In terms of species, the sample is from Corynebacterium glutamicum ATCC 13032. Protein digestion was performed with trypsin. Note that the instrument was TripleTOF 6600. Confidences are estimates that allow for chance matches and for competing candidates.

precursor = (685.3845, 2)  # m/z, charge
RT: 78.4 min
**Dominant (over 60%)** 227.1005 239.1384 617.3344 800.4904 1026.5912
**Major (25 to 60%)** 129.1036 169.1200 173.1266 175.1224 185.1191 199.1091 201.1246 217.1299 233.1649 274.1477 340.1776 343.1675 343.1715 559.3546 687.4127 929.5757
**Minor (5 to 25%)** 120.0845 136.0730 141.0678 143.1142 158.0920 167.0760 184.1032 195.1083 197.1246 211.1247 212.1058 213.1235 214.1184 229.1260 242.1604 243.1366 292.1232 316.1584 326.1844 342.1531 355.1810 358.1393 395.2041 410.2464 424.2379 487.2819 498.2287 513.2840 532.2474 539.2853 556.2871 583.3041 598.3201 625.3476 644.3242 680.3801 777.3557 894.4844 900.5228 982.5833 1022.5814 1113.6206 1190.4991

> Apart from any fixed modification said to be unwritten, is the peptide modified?
Yes. Mods: acetylation on the N-terminus.

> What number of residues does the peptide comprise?
12 residues long.

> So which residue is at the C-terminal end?
It is arginine (R).

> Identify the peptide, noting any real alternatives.
[Acetyl]-TLSPELQALTVR [very strong, 99%]

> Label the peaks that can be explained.
158.0920 (y1-NH3); 239.1384 (b2-H2O); 559.3546 (y5); 687.4127 (y6); 800.4904 (y7); 1026.5912 (y9); 1113.6206 (y10)

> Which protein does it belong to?
Transketolase (cgR_1624, A0AB72VB50), residues 2 to 13.

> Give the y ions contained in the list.
y5, y6, y7, y9 and y10.

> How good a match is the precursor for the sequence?
The calculated m/z equals 685.3879; accordingly, the error equals -5.0 ppm.